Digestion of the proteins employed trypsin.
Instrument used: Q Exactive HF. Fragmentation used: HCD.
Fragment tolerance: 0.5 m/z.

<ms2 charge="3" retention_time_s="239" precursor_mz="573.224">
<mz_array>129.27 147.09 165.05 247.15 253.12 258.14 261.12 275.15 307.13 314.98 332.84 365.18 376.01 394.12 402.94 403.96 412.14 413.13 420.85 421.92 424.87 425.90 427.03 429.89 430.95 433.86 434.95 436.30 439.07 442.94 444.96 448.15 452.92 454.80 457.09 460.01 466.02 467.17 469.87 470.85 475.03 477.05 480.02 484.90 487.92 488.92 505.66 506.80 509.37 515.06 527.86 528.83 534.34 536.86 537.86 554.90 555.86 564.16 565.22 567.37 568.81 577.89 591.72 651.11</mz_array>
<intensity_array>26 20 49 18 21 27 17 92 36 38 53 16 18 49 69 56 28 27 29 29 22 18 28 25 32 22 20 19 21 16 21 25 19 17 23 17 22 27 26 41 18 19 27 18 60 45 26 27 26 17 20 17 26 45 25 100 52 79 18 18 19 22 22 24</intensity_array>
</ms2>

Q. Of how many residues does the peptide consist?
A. 14 amino acid residues.

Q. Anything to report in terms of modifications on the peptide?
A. Yes, this peptide carries carbamidomethylation on C12 and carbamidomethylation on C13.

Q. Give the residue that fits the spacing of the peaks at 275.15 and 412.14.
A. That is a gap of 136.99, so it matches histidine (H) (residue mass 137.06).

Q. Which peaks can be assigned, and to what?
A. y1 +K = 147.09 | y2 +C[+57.0215] = 307.13 | y3 +C[+57.0215] = 467.17 | y4 +P = 564.16 | b2 +HH = 275.15 | b3 +H = 412.14 | b5++ +HD = 332.84 | b7++ +SD = 433.86 | b9++ +SN = 534.34 | b10++ +S = 577.89 | b3-H2O = 394.12 | a2 = 247.15 | y9++ or y13+++ = 527.86 | y4 13C = 565.22

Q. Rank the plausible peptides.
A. HHHHDSDSNSPC[+57.0215]C[+57.0215]K
Match confidence: 99%

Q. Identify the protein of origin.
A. Multiple myeloma tumor-associated protein 2 (MMTAG2, Q9BU76), residues 226 to 239.

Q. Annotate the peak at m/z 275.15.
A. m/z 275.15: b2, the first 2 residues (HH), charge 1+.